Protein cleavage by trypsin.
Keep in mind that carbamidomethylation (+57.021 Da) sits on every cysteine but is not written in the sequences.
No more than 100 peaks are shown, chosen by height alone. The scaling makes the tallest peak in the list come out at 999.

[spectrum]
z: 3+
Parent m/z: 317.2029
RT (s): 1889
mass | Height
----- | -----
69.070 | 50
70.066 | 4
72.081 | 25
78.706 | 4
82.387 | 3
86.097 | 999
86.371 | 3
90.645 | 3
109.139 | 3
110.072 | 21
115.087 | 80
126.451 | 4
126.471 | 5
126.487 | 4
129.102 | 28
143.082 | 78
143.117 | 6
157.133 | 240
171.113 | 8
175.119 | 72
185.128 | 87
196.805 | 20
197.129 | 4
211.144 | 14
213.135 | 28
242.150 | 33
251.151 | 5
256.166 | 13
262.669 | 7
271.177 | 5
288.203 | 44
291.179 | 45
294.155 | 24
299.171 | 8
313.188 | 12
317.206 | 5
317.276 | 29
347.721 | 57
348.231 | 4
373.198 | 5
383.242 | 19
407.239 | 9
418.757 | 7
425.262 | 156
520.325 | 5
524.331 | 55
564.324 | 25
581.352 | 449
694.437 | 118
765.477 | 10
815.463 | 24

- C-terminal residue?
  It is arginine (R).

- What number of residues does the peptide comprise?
  Number of residues: 9.

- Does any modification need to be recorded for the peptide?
  No reportable modification.

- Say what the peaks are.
  y1 +R at 175.119 | y2 +L at 288.203 | y3 +H at 425.262 | y3^2 at 213.135 | y4 +V at 524.331 | y4^2 at 262.669 | y5 +G at 581.352 | y5^2 at 291.179 | y6 +L at 694.437 | y6^2 at 347.721 | y7 +A at 765.477 | y7^2 at 383.242 | y8^2 +A at 418.757 | b2 +IA at 185.128 | b3 +A at 256.166 | y2-NH3 at 271.177 | y5-NH3 at 564.324 | a2 at 157.133 | precursor^3 at 317.206 | internal-AA-CO at 115.087 | internal-AA at 143.082 | internal-LG-CO at 143.117 | internal-LG at 171.113 | internal-ALG at 242.150 | internal-HL at 251.151 | internal-GVH at 294.155 | internal-AALG at 313.188 | internal-LGVH at 407.239 | imm. V at 72.081 | imm. L/I at 86.097 | imm. H at 110.072

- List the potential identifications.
  IAALGVHLR (confident, 99%)

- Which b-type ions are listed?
  b2 and b3.